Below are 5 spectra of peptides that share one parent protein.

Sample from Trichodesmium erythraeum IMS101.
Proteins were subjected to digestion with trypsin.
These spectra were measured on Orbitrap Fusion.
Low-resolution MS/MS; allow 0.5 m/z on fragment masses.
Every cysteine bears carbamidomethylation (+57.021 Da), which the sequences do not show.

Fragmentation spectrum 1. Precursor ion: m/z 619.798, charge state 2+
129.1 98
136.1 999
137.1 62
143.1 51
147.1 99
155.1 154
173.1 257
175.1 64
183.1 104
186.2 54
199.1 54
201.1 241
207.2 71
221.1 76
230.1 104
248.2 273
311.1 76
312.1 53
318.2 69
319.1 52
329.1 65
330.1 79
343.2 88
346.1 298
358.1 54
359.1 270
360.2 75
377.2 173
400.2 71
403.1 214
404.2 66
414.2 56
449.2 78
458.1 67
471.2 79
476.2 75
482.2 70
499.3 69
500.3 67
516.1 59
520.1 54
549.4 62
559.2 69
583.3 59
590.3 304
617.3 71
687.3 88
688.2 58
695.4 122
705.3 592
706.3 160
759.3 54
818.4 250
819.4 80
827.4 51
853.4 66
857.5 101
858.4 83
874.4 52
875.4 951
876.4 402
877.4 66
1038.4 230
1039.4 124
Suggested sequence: EAYGLDNVETK (high)
Interpreted peaks:
129.1 98 y(1)-H2O
136.1 999 imm(Y)
137.1 62 ?
143.1 51 ?
147.1 99 y(1)
155.1 154 ?
173.1 257 a(2)
175.1 64 ?
183.1 104 b(2)-H2O
186.2 54 ?
199.1 54 ?
201.1 241 b(2)
207.2 71 ?
221.1 76 ?
230.1 104 y(2)-H2O
248.2 273 y(2)
311.1 76 ?
312.1 53 ?
318.2 69 ?
319.1 52 ?
329.1 65 ?
330.1 79 ?
343.2 88 ?
346.1 298 b(3)-H2O
358.1 54 ?
359.1 270 y(3)-H2O
360.2 75 ?
377.2 173 y(3)
400.2 71 ?
403.1 214 b(4)-H2O
404.2 66 ?
414.2 56 ?
449.2 78 ?
458.1 67 ?
471.2 79 ?
476.2 75 y(4)
482.2 70 ?
499.3 69 ?
500.3 67 ?
516.1 59 ?
520.1 54 ?
549.4 62 ?
559.2 69 ?
583.3 59 ?
590.3 304 y(5)
617.3 71 ?
687.3 88 y(6)-H2O
688.2 58 ?
695.4 122 ?
705.3 592 y(6)
706.3 160 y(6) isotope
759.3 54 ?
818.4 250 y(7)
819.4 80 y(7) isotope
827.4 51 ?
853.4 66 ?
857.5 101 y(8)-H2O
858.4 83 ?
874.4 52 ?
875.4 951 y(8)
876.4 402 y(8) isotope
877.4 66 ?
1038.4 230 y(9)
1039.4 124 y(9) isotope

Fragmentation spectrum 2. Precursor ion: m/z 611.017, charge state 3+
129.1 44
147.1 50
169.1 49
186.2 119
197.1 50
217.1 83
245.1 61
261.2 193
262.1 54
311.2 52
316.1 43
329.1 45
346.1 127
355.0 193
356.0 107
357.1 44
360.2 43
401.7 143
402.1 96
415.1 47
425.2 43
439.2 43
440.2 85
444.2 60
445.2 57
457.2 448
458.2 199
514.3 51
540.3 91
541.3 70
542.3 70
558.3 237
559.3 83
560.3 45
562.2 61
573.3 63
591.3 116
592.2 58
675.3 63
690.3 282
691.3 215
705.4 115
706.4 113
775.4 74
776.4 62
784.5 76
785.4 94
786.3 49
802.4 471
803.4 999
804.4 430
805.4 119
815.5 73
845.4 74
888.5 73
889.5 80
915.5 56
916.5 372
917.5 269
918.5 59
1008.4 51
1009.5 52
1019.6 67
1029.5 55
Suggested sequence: KGEEFVLILPFTPVNK (high)
Interpreted peaks:
129.1 44 y(1)-H2O
147.1 50 y(1)
169.1 49 b(2)-NH3
186.2 119 b(2)
197.1 50 ?
217.1 83 ?
245.1 61 ?
261.2 193 y(2)
262.1 54 ?
311.2 52 ?
316.1 43 ?
329.1 45 ?
346.1 127 b(6)++
355.0 193 ?
356.0 107 ?
357.1 44 ?
360.2 43 y(3)
401.7 143 y(7)++
402.1 96 ?
415.1 47 ?
425.2 43 ?
439.2 43 ?
440.2 85 y(4)-NH3
444.2 60 b(4)
445.2 57 ?
457.2 448 y(4)
458.2 199 ?
514.3 51 ?
540.3 91 y(5)-H2O
541.3 70 ?
542.3 70 ?
558.3 237 y(5)
559.3 83 y(5) isotope
560.3 45 ?
562.2 61 ?
573.3 63 b(5)-H2O
591.3 116 b(5)
592.2 58 b(5) isotope
675.3 63 ?
690.3 282 b(6)
691.3 215 ?
705.4 115 y(6)
706.4 113 ?
775.4 74 ?
776.4 62 ?
784.5 76 y(7)-H2O
785.4 94 b(7)-H2O or y(7)-NH3
786.3 49 ?
802.4 471 y(7)
803.4 999 b(7)
804.4 430 b(7) isotope
805.4 119 ?
815.5 73 ?
845.4 74 ?
888.5 73 ?
889.5 80 ?
915.5 56 y(8)
916.5 372 b(8)
917.5 269 b(8) isotope
918.5 59 ?
1008.4 51 ?
1009.5 52 ?
1019.6 67 ?
1029.5 55 b(9)

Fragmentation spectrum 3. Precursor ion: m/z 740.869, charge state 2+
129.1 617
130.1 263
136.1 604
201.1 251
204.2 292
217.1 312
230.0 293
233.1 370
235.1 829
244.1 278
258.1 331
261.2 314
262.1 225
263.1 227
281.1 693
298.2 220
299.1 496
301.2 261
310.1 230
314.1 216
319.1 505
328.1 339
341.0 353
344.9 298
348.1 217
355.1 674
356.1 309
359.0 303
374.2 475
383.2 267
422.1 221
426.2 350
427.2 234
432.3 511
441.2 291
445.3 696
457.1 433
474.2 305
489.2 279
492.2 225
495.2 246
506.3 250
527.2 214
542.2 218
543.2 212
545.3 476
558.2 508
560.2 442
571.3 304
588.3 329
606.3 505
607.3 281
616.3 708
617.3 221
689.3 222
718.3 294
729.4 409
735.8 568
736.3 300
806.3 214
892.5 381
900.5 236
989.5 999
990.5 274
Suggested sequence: FDNDPYIALIDGK (high)
Interpreted peaks:
129.1 617 y(1)-H2O
130.1 263 ?
136.1 604 imm(Y)
201.1 251 ?
204.2 292 y(2)
217.1 312 ?
230.0 293 ?
233.1 370 ?
235.1 829 a(2)
244.1 278 ?
258.1 331 ?
261.2 314 ?
262.1 225 ?
263.1 227 b(2)
281.1 693 ?
298.2 220 ?
299.1 496 ?
301.2 261 y(3)-H2O
310.1 230 ?
314.1 216 ?
319.1 505 y(3)
328.1 339 ?
341.0 353 ?
344.9 298 ?
348.1 217 ?
355.1 674 ?
356.1 309 ?
359.0 303 ?
374.2 475 ?
383.2 267 ?
422.1 221 ?
426.2 350 ?
427.2 234 ?
432.3 511 y(4)
441.2 291 ?
445.3 696 ?
457.1 433 ?
474.2 305 b(4)-H2O
489.2 279 ?
492.2 225 b(4)
495.2 246 y(9)++
506.3 250 ?
527.2 214 y(5)-H2O
542.2 218 ?
543.2 212 ?
545.3 476 y(5)
558.2 508 ?
560.2 442 ?
571.3 304 b(5)-H2O
588.3 329 ?
606.3 505 ?
607.3 281 ?
616.3 708 y(6)
617.3 221 y(6) isotope
689.3 222 ?
718.3 294 ?
729.4 409 y(7)
735.8 568 ?
736.3 300 ?
806.3 214 ?
892.5 381 y(8)
900.5 236 ?
989.5 999 y(9)
990.5 274 y(9) isotope

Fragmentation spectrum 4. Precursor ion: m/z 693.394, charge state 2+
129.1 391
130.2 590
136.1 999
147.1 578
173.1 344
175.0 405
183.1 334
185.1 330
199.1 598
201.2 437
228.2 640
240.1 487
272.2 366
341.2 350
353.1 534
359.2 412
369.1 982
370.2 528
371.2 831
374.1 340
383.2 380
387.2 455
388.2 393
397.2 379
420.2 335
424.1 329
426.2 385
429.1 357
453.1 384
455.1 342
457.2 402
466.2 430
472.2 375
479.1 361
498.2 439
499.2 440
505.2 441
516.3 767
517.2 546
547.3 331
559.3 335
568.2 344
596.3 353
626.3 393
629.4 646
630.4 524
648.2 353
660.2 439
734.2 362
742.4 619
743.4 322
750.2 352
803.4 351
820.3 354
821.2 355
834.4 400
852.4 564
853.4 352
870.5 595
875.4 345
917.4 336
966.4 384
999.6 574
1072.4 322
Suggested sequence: (-17.03)-QKFEQLLQQLK (high)
Interpreted peaks:
129.1 391 ?
130.2 590 ?
136.1 999 ?
147.1 578 y(1)
173.1 344 ?
175.0 405 ?
183.1 334 ?
185.1 330 ?
199.1 598 ?
201.2 437 ?
228.2 640 ?
240.1 487 b(2)
272.2 366 ?
341.2 350 ?
353.1 534 ?
359.2 412 a(3)
369.1 982 b(3)-H2O
370.2 528 ?
371.2 831 ?
374.1 340 ?
383.2 380 ?
387.2 455 b(3)
388.2 393 y(3)
397.2 379 ?
420.2 335 ?
424.1 329 ?
426.2 385 ?
429.1 357 ?
453.1 384 ?
455.1 342 ?
457.2 402 ?
466.2 430 ?
472.2 375 ?
479.1 361 ?
498.2 439 b(4)-H2O or y(4)-H2O
499.2 440 ?
505.2 441 ?
516.3 767 y(4)
517.2 546 ?
547.3 331 ?
559.3 335 ?
568.2 344 ?
596.3 353 ?
626.3 393 ?
629.4 646 y(5)
630.4 524 ?
648.2 353 ?
660.2 439 ?
734.2 362 ?
742.4 619 y(6)
743.4 322 y(6) isotope
750.2 352 ?
803.4 351 ?
820.3 354 ?
821.2 355 ?
834.4 400 ?
852.4 564 ?
853.4 352 ?
870.5 595 y(7)
875.4 345 ?
917.4 336 ?
966.4 384 ?
999.6 574 y(8)
1072.4 322 ?

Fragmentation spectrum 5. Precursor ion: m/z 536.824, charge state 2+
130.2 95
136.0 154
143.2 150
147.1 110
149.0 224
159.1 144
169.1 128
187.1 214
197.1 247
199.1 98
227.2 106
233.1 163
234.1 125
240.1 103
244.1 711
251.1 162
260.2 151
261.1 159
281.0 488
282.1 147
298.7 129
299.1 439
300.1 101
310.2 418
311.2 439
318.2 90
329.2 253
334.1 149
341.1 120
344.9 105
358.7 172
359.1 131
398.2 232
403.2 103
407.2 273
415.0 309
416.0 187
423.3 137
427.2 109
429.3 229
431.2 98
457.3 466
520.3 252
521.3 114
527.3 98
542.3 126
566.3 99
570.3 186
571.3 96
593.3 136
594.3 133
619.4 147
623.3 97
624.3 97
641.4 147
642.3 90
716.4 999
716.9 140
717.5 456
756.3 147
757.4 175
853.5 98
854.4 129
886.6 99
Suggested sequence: ADGLPVLFIK (high)
Interpreted peaks:
130.2 95 ?
136.0 154 ?
143.2 150 ?
147.1 110 y(1)
149.0 224 ?
159.1 144 a(2)
169.1 128 b(2)-H2O
187.1 214 b(2)
197.1 247 ?
199.1 98 ?
227.2 106 ?
233.1 163 ?
234.1 125 ?
240.1 103 ?
244.1 711 b(3)
251.1 162 ?
260.2 151 y(2)
261.1 159 ?
281.0 488 ?
282.1 147 ?
298.7 129 ?
299.1 439 ?
300.1 101 ?
310.2 418 y(5)++
311.2 439 ?
318.2 90 ?
329.2 253 a(4)
334.1 149 ?
341.1 120 ?
344.9 105 ?
358.7 172 ?
359.1 131 ?
398.2 232 ?
403.2 103 ?
407.2 273 y(3)
415.0 309 ?
416.0 187 ?
423.3 137 ?
427.2 109 ?
429.3 229 ?
431.2 98 ?
457.3 466 ?
520.3 252 y(4)
521.3 114 y(4) isotope
527.3 98 ?
542.3 126 ?
566.3 99 ?
570.3 186 ?
571.3 96 ?
593.3 136 ?
594.3 133 ?
619.4 147 y(5)
623.3 97 ?
624.3 97 ?
641.4 147 ?
642.3 90 ?
716.4 999 y(6)
716.9 140 ?
717.5 456 ?
756.3 147 ?
757.4 175 ?
853.5 98 ?
854.4 129 ?
886.6 99 y(8)

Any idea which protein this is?
UPF0182 protein Tery_4385 (Tery_4385, Q10WK0).

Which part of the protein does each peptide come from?
EAYGLDNVETK (319-329), ADGLPVLFIK (435-444), FDNDPYIALIDGK (550-562), KGEEFVLILPFTPVNK (719-734), QKFEQLLQQLK (903-913).

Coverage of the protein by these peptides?
The peptides cover 61 of the 919 residues, i.e. 7%.